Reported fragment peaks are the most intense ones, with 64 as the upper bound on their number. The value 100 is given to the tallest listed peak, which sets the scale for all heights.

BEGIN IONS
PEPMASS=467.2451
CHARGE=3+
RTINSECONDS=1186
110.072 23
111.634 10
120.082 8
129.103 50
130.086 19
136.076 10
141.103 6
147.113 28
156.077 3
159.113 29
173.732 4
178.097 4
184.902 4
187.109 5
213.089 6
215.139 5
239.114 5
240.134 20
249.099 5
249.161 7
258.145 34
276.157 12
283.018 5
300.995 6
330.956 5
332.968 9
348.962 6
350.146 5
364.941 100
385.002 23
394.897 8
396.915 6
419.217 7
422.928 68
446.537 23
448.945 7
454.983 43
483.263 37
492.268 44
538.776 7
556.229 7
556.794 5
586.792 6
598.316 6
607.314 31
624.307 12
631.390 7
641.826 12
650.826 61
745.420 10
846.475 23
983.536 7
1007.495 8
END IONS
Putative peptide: VSTEHTNNKIEK [almost certain]
Monoisotopic mass: 1398.7103 Da
Error: +2.3 ppm
Intensity explained: 50%
Neutral mass: 1398.713 Da
Assigned peaks: y11++ = 650.826, y1-H2O = 129.103, y8++ = 492.268, y8-H2O++ = 483.263, y2-H2O = 258.145, y10++ = 607.314, a2 = 159.113, y1 = 147.113, immonium H = 110.072, y7 = 846.475, y1-NH3 = 130.086, y2 = 276.157, y11-H2O++ = 641.826, y6 = 745.420, y8 = 983.536, y5 = 631.390, y10-H2O++ = 598.316, int. HT = 239.114, y9++ = 556.794, b2 = 187.109

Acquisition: Taxon: Homo sapiens. Enzyme used for proteolysis: trypsin. MS/MS fragmentation: HCD.